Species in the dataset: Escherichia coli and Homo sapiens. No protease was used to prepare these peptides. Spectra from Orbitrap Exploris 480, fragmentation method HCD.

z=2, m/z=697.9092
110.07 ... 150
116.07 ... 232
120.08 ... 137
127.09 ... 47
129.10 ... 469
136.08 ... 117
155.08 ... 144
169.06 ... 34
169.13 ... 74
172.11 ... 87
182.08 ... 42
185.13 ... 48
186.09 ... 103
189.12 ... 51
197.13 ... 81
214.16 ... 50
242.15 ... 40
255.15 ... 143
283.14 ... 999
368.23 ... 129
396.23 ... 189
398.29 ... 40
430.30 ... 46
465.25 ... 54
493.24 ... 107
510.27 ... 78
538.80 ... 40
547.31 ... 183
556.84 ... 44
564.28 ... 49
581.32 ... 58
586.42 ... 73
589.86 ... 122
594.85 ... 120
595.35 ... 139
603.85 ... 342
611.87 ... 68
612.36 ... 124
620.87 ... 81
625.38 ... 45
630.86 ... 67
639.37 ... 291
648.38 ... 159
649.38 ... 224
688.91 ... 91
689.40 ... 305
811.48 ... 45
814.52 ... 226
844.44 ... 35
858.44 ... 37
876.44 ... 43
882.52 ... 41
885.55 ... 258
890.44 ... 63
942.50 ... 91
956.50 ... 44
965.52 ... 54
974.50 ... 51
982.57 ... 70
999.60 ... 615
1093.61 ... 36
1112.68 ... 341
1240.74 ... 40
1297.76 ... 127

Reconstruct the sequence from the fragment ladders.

The precursor m/z of 697.9092 at charge 2+ translates to a neutral mass of 1393.804 Da.

y-ion ladder, read starting at the C-terminus, from H2O plus a proton (19.018):
y2 189.12: +170.10 = possibly A + V, or G + L/I (order not shown)
y4 430.30: +241.18 = possibly K + L/I (order not shown)
y 814.52: +384.22 = an unread stretch
y 885.55: +71.03 = A
y 999.60: +114.05 = N
y 1112.68: +113.08 = L/I
y 1240.74: +128.06 = Q
y 1297.76: +57.02 = G
How far from the last y ion to MH+? 97.05 = P

Here is the b series, read from the N-terminus and starting from a proton (1.007):
b2 155.08: +154.07 = possibly G + P (order not shown)
b3 283.14: +128.06 = Q
b4 396.23: +113.09 = L/I
b5 510.27: +114.04 = N
b 965.52: +455.25 = an unread stretch
b 1093.61: +128.09 = K
Remainder from the last b ion to MH+ minus water: 283.19 = an unread stretch

From b 1093.61, y 189.12 and the neutral mass: 113.09 = L/I

That gives PGQLNA<gap 384.22>KL<gap 170.10>; these steps do not settle the rest. Read L as L or I.

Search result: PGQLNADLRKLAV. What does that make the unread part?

384.22: DLR, 384.212 by calculation
170.10: AV, 170.106 by calculation
The peptide's calculated mass is 1393.804 Da.

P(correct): 99%
Fragment assignments:
b3+ 283.14
y9+ 999.60
b11++ 603.85
y10+ 1112.68
prec-NH3++ 689.40
b12++ 639.37
y8+ 885.55
y7+ 814.52
y12++ 649.38
b4+ 396.23
b10++ 547.31
b2+ 155.08
a3+ 255.15
b11-NH3++ 595.35
a4+ 368.23
y12+ 1297.76
y11-NH3++ 612.36
b11-H2O++ 594.85
b5-NH3+ 493.24
int. GQ 186.09
prec-H2O++ 688.91
y11++ 620.87
b5+ 510.27
y9-NH3+ 982.57
y11-H2O++ 611.87
b12-NH3++ 630.86
b9+ 965.52
y2+ 189.12
int. QL-CO 214.16
b6-NH3+ 564.28
int. LA 185.13
a2+ 127.09
y4+ 430.30
y10++ 556.84
b10-NH3++ 538.80
int. LRK 398.29
int. QL 242.15
y11+ 1240.74
b10+ 1093.61